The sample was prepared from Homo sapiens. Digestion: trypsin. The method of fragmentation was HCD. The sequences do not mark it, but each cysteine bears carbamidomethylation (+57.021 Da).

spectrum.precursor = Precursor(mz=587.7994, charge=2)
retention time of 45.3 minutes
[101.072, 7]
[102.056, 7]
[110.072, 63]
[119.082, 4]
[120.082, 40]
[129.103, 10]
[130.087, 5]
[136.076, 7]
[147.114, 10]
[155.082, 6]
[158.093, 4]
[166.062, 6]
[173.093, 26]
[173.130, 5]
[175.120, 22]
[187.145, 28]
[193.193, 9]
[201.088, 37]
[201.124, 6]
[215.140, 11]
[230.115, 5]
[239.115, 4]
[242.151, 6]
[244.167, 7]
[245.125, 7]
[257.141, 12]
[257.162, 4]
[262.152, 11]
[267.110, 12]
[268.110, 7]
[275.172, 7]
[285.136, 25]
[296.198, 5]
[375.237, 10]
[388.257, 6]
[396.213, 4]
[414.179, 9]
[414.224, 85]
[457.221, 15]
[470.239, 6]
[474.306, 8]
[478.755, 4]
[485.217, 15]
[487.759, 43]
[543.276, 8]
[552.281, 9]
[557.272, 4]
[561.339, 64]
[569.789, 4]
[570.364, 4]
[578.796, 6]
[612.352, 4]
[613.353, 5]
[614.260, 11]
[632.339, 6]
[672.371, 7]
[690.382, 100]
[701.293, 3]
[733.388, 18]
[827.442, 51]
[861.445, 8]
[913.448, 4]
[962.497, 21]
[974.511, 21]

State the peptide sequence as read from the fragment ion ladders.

The uncharged mass of the precursor at m/z 587.7994 (2+) is 1173.584 Da.

y ladder from the C-terminus, baseline water + proton = 19.018:
y1 175.120: +156.102 = R
y2 262.152: +87.032 = S
y3 375.237: +113.085 = L/I
y4 474.306: +99.069 = V
y5 561.339: +87.033 = S
y6 690.382: +129.043 = a gap consistent with E
y7 827.442: +137.060 = H
y8 974.511: +147.069 = F
Last y -> MH+ (whole peptide): 200.08 = a gap consistent with A + E

Start at 1.007 (a proton) and follow the b series from the N-terminus:
b2 201.088: +200.081 = a gap consistent with A + E
b4 485.217: +284.129 = a gap consistent with F + H
b5 614.260: +129.043 = a gap consistent with E
b6 701.293: +87.033 = S
b8 913.448: +212.155 = a gap consistent with L/I + V
What is left from the last b ion to MH+ less water: 243.13 = a gap consistent with D + K, or R + S

From these steps alone: [200.081 Da]FH[129.043 Da]SVLSR. L = Leu or Ile.

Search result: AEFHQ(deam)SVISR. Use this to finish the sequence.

AE accounts for the 200.081 gap (calc. 200.080).
Q(deam) accounts for the 129.043 gap (calc. 129.043).
The peptide's calculated mass is 1173.578 Da.

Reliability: 0.99
Peak annotations: 102.06: imm(E), 110.07: imm(H), 120.08: imm(F), 158.09: y(1)-NH3, 173.09: a(2), 173.13: IS-CO internal, 175.12: y(1), 201.09: b(2), 201.12: IS internal, 239.12: HQ(deam)-CO internal, 245.13: y(2)-NH3, 257.14: FH-CO internal, 262.15: y(2), 267.11: HQ(deam) internal, 285.14: FH internal, 375.24: y(3), 414.18: EFH internal, 414.22: y(7)++, 457.22: a(4), 474.31: y(4), 478.76: y(8)-H2O++, 485.22: b(4), 487.76: y(8)++, 543.28: y(9)-H2O++, 552.28: y(9)++, 561.34: y(5), 578.80: prec-H2O++, 614.26: b(5), 672.37: y(6)-H2O, 690.38: y(6), 701.29: b(6), 827.44: y(7), 913.45: b(8), 974.51: y(8)